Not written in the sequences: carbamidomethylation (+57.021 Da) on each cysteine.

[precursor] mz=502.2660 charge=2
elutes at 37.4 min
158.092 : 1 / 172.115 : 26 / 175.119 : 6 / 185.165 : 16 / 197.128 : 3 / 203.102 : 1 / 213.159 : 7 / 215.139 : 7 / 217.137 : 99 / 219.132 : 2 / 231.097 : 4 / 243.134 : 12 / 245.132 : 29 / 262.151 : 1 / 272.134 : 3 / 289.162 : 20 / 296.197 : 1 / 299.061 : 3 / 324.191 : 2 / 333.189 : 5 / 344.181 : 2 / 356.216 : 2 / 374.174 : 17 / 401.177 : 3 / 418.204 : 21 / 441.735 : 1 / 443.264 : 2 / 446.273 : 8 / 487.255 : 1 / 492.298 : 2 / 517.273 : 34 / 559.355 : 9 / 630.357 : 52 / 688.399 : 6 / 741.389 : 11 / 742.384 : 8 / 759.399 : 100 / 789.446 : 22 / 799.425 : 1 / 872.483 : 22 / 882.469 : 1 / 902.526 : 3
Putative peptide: MLELVENR
Chance of being right: 99%
PTMs: none
Theoretical neutral mass: 1002.5168 Da
Bond coverage: 7 of 7
Precursor neutral mass: 1002.517 Da
Annotated peaks: 175.119 = y1 | 289.162 = y2 | 418.204 = y3 | 517.273 = y4 | 630.357 = y5 | 759.399 = y6 | 872.483 = y7 | 245.132 = b2 | 374.174 = b3 | 487.255 = b4 | 158.092 = y1-17 | 272.134 = y2-17 | 401.177 = y3-17 | 741.389 = y6-18 | 217.137 = a2 | 185.165 = internal LV-28 | 213.159 = internal LV | 215.139 = internal LE-28 | 243.134 = internal LE | 356.216 = internal LEL

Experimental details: The material is from Homo sapiens. Fragmentation used: HCD.